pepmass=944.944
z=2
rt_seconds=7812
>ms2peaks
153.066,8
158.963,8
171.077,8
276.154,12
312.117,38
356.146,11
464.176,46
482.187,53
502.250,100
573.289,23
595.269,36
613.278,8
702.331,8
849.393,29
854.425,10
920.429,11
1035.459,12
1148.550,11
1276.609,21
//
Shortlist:
1) (pyro)-QAESTLQLDAFEAPEEK (firm)
PTMs: cyclisation to pyroglutamate on the N-terminus
Molecular formula: C82H125N19O32
Theoretical neutral mass: 1887.8738 Da
Intensity explained: 84%
Taxon: Saccharomyces cerevisiae
Peak labels:
  276.154 y2
  312.117 b3
  356.146 internal PEE
  482.187 b5-H2O
  502.250 y4
  573.289 y5
  595.269 b6-H2O
  613.278 b6
  702.331 y6
  849.393 y7
  854.425 b8
  920.429 y8
  1035.459 y9
  1148.550 y10
  1276.609 y11

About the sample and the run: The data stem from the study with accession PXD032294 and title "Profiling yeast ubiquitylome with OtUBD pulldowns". Taxon: Saccharomyces cerevisiae. Conditions of this sample: material: whole cell lysate, affinity pulldown eluate; medium: YPD; time: mid-exponential phase. Enzymatic digestion was performed using trypsin. Measurements were performed with Q Exactive as the instrument.